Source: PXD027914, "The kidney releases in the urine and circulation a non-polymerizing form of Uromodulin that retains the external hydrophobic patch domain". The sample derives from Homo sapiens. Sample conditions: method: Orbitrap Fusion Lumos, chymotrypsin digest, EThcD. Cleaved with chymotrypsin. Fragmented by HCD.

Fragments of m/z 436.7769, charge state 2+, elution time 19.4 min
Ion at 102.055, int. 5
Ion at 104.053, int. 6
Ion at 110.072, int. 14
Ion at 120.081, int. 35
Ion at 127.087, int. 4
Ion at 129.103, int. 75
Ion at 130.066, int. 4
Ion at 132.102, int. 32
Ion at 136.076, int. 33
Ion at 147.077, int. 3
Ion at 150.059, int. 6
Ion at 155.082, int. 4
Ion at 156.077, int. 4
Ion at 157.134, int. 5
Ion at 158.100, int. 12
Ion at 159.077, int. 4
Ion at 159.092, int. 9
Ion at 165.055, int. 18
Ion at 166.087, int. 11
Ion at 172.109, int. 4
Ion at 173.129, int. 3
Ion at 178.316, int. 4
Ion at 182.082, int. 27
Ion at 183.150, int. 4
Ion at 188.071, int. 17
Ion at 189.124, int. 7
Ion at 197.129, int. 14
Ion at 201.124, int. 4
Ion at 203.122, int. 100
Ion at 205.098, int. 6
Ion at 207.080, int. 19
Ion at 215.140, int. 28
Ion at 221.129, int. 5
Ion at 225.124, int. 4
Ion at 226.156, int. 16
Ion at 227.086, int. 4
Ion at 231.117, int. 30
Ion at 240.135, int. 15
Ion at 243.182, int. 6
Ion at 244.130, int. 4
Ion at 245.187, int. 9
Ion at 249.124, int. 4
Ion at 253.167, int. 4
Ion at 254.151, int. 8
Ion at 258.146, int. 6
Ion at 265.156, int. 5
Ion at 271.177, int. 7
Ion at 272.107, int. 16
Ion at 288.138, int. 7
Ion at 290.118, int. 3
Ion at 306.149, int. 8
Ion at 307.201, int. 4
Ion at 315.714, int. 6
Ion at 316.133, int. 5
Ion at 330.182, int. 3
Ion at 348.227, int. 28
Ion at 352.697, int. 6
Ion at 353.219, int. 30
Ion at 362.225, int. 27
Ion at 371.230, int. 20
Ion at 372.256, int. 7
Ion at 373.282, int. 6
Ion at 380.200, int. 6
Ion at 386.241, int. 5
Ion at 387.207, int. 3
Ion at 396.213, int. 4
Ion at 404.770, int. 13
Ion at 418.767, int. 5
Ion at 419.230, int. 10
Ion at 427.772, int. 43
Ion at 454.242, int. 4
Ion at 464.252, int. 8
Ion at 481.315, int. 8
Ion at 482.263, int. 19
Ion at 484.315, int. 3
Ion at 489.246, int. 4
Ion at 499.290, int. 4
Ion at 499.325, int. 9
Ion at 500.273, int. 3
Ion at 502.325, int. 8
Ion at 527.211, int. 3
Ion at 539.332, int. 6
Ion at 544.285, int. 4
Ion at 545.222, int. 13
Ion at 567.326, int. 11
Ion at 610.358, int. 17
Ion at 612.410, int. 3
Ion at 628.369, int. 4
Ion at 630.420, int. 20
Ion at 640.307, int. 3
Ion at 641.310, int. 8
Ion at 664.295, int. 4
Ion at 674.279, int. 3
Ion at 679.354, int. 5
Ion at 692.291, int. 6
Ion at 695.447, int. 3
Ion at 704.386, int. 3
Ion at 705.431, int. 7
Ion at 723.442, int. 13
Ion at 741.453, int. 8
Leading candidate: KELKELL (confidence 55%); else KEIKIEI (confidence 5%); else TGVIEKLL (confidence 5%)
The evidence is split between these peptides.
Fragment matches (best match): y1 at 132.10, y2 at 245.19, y4 at 502.33, b2 at 258.15, b3 at 371.23, b4 at 499.33, b5 at 628.37, b6 at 741.45, y4-H2O at 484.32, b2-H2O at 240.14, b3-H2O at 353.22, b4-H2O at 481.32, b5-H2O at 610.36, b6-H2O at 723.44, b6-H2O²⁺ at 362.23, precursor-H2O²⁺ at 427.77, int(ELKE) at 500.27, imm. E at 102.06